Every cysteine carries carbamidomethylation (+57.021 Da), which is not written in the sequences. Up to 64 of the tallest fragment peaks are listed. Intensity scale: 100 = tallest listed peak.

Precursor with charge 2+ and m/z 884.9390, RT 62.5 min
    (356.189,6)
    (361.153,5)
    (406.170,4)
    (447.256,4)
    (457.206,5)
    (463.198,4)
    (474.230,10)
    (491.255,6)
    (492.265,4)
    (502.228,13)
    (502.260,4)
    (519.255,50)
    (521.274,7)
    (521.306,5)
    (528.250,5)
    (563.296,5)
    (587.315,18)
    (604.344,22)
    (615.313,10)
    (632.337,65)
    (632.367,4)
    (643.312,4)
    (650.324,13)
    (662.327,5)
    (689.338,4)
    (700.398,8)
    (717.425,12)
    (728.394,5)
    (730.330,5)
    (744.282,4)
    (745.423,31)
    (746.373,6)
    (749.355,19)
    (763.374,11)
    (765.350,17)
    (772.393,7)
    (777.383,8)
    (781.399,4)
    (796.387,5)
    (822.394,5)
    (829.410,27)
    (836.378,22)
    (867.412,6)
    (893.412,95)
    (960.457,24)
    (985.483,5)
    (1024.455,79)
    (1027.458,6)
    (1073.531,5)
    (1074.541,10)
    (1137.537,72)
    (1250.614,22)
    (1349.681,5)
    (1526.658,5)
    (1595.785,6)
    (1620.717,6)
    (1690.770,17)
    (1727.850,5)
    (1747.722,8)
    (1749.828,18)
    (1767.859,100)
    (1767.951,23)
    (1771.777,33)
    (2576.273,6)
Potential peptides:
1) IGGQYLIMGADSM[+15.9949]QIR: 99%
Monoisotopic mass: 1767.8648 Da; Precursor error: -0.8 ppm; Bond coverage: 9 of 15; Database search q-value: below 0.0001; Source protein: Complement C5 (c5, A0A8C7QHH6); Position in protein: 1628-1643; Observed mass: 1767.863 Da; Stretches of unproven order: I1-Q4, M13-R16
Peaks accounted for:
y4	563.30
y5	650.32
y6	765.35
y7	836.38
y8	893.41
y9	1024.46
y10	1137.54
y11	1250.61
b4	356.19
b5	519.26
b6	632.34
b7	745.42
y7-64	772.39
y8-64	829.41
y9-64	960.46
y10-64	1073.53
y12-64	1349.68
b5-17	502.23
b6-17	615.31
b7-17	728.39
a6	604.34
a7	717.43
internal-GGQY	406.17
internal-YLIM	521.27

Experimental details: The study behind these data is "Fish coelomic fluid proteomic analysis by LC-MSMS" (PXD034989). The proteins underwent trypsin digestion. The measurements were made on timsTOF Pro.